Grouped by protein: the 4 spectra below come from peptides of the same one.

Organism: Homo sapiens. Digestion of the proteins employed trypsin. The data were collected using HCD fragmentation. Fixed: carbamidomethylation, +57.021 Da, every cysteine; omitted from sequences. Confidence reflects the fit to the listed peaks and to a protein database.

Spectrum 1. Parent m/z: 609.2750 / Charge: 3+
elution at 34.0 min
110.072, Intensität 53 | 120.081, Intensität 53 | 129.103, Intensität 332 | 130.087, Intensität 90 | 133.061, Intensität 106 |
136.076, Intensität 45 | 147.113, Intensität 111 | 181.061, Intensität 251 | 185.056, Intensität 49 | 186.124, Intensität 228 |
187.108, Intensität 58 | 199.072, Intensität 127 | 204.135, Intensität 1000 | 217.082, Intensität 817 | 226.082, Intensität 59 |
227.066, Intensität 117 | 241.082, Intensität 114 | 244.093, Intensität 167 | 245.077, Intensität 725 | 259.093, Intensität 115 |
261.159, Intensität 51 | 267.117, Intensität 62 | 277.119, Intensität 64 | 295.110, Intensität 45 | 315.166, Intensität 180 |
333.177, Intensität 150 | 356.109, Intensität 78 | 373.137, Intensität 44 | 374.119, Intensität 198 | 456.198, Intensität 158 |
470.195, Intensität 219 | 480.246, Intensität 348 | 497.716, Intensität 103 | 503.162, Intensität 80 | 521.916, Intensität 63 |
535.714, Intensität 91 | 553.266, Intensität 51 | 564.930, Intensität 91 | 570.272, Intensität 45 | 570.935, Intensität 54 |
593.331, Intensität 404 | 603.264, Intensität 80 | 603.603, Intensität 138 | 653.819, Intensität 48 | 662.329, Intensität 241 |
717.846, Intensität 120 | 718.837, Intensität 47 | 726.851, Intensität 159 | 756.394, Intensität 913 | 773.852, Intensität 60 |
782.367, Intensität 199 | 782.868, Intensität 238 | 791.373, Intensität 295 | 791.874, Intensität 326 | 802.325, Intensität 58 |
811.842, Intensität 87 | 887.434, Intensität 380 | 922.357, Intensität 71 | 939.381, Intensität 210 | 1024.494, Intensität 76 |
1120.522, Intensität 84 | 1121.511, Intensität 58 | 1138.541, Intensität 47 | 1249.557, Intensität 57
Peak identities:
ion	m/z
H immonium	110.07
F immonium	120.08
y1-H2O	129.10
y1-NH3	130.09
Y immonium	136.08
y1	147.11
y2-H2O	186.12
y2-NH3	187.11
y2	204.14
a2	217.08
b2-H2O	227.07
Q[+0.9840]E-H2O internal	241.08
b2	245.08
Q[+0.9840]E internal	259.09
LF internal	261.16
MY-CO internal	267.12
FE internal	277.12
MY internal	295.11
y3-H2O	315.17
y3	333.18
b3-H2O	356.11
b3	374.12
b8++	470.20
y4	480.25
b4	503.16
b9++	535.71
YLFE internal	553.27
y14+++	570.94
y5	593.33
parent-NH3+++	603.60
y11-NH3++	653.82
y11++	662.33
y12-H2O++	717.85
y12++	726.85
y6	756.39
y13-H2O++	782.37
y13-H2O++ M+1	782.87
y13++	791.37
y13++ M+1	791.87
b7	802.33
b13++	811.84
y7	887.43
b8-NH3	922.36
b8	939.38
y8	1024.49
y9-H2O	1120.52
y9-NH3	1121.51
y9	1138.54
Sequence: DQ[+0.9840]EEGKNHMYLFEGK, 0.99

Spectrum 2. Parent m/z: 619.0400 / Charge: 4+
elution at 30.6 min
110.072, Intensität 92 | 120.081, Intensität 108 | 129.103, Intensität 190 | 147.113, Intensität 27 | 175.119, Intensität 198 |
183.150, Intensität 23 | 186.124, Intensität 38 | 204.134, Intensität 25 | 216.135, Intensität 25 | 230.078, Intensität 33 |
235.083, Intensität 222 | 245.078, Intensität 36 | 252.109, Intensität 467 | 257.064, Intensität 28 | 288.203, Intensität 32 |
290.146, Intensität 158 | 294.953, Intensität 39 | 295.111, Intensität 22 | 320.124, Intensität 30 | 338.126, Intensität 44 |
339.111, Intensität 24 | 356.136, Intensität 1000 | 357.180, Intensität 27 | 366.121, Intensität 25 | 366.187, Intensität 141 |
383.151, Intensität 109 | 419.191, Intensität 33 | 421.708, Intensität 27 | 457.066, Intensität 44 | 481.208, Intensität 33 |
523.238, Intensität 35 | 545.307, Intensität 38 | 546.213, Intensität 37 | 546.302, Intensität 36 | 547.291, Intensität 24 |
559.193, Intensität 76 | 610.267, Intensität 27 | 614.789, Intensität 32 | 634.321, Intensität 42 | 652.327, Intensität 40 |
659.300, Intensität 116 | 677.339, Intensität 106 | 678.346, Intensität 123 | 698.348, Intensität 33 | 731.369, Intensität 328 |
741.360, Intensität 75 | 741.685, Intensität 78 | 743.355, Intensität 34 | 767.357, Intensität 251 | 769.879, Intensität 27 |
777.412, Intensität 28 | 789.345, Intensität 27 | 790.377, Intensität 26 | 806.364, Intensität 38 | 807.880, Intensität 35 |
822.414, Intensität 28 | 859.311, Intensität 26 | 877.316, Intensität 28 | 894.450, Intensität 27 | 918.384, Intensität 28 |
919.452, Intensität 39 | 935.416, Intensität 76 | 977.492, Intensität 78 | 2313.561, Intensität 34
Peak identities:
ion	m/z
H immonium	110.07
F immonium	120.08
y1	175.12
GK internal	186.12
SK internal	216.14
b2-NH3	235.08
ED internal	245.08
b2	252.11
y2	290.15
MY internal	295.11
y6-H2O++	357.18
b3-NH3	366.12
y6++	366.19
b3	383.15
y3	419.19
y7-H2O++	421.71
b4	546.21
y4	547.29
parent-NH3++++	614.79
y5	634.32
b5	659.30
y6	731.37
y12++	741.36
y13++	769.88
b6-NH3	789.35
b6	806.36
b7-NH3	918.38
b7	935.42
Sequence: NHMYLFEGKDYSKEPSKEDR, 0.99

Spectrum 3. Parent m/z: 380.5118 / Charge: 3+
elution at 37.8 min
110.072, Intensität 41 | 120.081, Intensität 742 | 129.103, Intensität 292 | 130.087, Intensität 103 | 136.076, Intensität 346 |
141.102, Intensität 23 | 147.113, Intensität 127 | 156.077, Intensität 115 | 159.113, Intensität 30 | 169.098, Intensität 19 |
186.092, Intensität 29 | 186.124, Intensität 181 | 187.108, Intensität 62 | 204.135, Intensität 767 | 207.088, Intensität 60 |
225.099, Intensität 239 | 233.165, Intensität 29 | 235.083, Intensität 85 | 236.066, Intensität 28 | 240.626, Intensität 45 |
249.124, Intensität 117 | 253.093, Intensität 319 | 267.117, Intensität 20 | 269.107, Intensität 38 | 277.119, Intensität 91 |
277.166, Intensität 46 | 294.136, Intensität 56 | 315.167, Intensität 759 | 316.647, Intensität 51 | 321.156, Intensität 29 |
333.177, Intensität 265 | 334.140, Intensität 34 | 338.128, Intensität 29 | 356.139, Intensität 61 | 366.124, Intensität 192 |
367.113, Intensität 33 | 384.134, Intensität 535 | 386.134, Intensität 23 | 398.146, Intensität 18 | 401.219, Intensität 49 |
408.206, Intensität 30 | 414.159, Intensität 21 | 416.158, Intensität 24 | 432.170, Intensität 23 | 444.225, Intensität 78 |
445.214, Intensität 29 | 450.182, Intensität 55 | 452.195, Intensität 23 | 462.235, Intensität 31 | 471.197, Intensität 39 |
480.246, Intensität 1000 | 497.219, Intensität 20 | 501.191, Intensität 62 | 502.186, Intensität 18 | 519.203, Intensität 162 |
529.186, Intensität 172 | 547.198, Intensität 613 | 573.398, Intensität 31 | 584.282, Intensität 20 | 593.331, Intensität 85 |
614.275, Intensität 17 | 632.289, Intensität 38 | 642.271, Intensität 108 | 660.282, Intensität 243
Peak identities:
ion	m/z
H immonium	110.07
F immonium	120.08
y1-H2O	129.10
y1-NH3	130.09
Y immonium	136.08
y1	147.11
y2-H2O	186.12
y2-NH3	187.11
y2	204.14
a2	225.10
b2-H2O	235.08
b2-NH3	236.07
y4++	240.63
FE-CO internal	249.12
b2	253.09
HM internal	269.11
FE internal	277.12
y3-H2O	315.17
y3	333.18
FEG internal	334.14
a3	356.14
b3-H2O	366.12
b3	384.13
HMY internal	432.17
y7++	444.23
y4-H2O	462.24
y4	480.25
a4	519.20
b4-H2O	529.19
b4	547.20
y5	593.33
a5	632.29
b5-H2O	642.27
b5	660.28
Sequence: N[+0.9840]HMYLFEGK, 0.99

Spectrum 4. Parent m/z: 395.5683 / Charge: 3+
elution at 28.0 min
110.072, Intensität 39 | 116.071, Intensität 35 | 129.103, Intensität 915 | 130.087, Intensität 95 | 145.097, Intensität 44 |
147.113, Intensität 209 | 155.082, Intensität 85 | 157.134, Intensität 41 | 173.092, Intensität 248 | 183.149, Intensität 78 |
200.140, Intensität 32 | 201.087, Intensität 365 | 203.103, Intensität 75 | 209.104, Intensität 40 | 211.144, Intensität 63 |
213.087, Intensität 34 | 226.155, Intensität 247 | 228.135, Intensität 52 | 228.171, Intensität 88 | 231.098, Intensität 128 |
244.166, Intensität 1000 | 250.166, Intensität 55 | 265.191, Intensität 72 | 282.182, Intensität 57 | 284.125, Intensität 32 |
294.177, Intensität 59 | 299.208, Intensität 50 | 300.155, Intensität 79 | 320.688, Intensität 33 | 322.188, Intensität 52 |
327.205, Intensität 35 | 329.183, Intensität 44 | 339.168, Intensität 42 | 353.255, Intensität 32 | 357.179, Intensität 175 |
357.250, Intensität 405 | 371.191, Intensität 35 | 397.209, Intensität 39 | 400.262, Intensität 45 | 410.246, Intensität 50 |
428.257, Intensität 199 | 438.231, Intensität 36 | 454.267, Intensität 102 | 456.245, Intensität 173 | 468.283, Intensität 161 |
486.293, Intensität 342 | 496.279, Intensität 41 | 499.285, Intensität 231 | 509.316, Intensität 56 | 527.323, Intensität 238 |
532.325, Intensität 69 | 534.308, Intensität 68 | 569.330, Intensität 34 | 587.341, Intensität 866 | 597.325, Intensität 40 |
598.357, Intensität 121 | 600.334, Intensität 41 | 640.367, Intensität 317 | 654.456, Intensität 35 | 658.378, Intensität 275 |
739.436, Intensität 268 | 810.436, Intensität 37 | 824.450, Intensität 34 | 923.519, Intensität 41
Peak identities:
ion	m/z
y1-H2O	129.10
y1-NH3	130.09
AT-CO internal	145.10
y1	147.11
AT-H2O internal	155.08
AT internal	173.09
KA internal	200.14
AE internal	201.09
TE-CO internal	203.10
b2-NH3	211.14
TE-H2O internal	213.09
y2-H2O	226.16
b2	228.17
TE internal	231.10
y2	244.17
b3-NH3	282.18
y5++	294.18
b3	299.21
AEV internal	300.16
y6-H2O++	320.69
KAE internal	329.18
y3	357.25
AEVA internal	371.19
y4-H2O	468.28
y4	486.29
b5	527.32
y10-H2O++	534.31
y5-H2O	569.33
y5	587.34
b6	598.36
y6-H2O	640.37
y6	658.38
y7-H2O	739.44
b8-H2O	810.44
b9-H2O	923.52
Sequence: VKAEVATELPK, 0.99

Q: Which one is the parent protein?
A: Chromodomain-helicase-DNA-binding protein 1-like (CHD1L, Q86WJ1).

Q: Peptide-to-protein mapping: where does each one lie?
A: VKAEVATELPK (262-272), DQEEGKNHMYLFEGK (564-578), NHMYLFEGK (570-578), NHMYLFEGKDYSKEPSKEDR (570-589).

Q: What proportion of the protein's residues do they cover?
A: 37 of 897 residues; coverage 4%.